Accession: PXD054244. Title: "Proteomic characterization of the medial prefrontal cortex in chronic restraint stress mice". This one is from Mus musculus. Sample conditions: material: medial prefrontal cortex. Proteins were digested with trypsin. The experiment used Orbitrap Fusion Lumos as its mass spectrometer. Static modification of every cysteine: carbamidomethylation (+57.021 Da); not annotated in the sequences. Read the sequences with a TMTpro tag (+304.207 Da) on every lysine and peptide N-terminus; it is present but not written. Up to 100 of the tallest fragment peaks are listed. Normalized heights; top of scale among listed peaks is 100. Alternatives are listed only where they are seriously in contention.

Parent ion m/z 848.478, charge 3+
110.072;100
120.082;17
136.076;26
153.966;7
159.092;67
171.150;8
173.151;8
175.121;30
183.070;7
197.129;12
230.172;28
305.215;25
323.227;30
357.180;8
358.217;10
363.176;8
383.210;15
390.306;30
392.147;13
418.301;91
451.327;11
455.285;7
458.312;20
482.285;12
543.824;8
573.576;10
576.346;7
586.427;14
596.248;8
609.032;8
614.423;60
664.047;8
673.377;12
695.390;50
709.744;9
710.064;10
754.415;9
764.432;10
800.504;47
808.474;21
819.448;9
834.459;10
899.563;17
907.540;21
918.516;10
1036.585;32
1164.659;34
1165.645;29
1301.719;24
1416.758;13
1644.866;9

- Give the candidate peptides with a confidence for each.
  1. LPVWVVEDHQEVLPFIYR, confident, 99%

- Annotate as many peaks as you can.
  imm H	110.072
imm F	120.082
imm Y	136.076
imm W	159.092
y1	175.121
internal-PV	197.129
intact tag	305.215
internal-QEV	357.180
internal-LPF	358.217
internal-PVW	383.210
a1	390.306
b1	418.301
a3	586.427
b3	614.423
y5	695.390
b10²⁺	754.415
b4	800.504
y6	808.474
b5	899.563
y7	907.540
y8	1036.585
y9	1164.659
y10	1301.719
y13	1644.866

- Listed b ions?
  b1, b3, b4, b5 and b10.